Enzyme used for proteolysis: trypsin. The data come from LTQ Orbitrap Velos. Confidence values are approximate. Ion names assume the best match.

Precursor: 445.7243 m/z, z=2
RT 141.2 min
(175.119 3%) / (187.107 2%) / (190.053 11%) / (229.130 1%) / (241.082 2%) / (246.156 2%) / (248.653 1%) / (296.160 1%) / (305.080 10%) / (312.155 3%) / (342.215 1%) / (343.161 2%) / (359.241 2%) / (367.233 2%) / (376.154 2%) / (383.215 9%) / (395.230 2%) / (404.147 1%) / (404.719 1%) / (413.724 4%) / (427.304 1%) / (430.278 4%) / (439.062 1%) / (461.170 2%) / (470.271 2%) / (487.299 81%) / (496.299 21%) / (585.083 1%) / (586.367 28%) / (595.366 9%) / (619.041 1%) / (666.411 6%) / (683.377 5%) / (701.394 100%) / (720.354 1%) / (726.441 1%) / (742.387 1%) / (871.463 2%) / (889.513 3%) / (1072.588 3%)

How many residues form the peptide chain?
Its length is 8 residues.

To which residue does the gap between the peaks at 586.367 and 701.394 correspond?
For a gap of 115.027, the match is aspartate (D), with residue mass 115.027.

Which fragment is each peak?
y1 = 175.119; b1 = 190.053; y2-NH3 = 229.130; b2-CH4SO = 241.082; y2 = 246.156; b2 = 305.080; y3-NH3 = 342.215; DVGA internal = 343.161; y3 = 359.241; a3 = 376.154; b3 = 404.147; precursor-CH4SO++ = 413.724; y4 = 430.278; b4 = 461.170; y5-NH3 = 470.271; y5 = 487.299; y6 = 586.367; y7-H2O = 683.377; y7 = 701.394

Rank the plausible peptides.
[Acetyl]-M[Oxidation]DVGALAR
Est. probability: 99%

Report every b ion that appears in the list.
b1, b2, b3 and b4.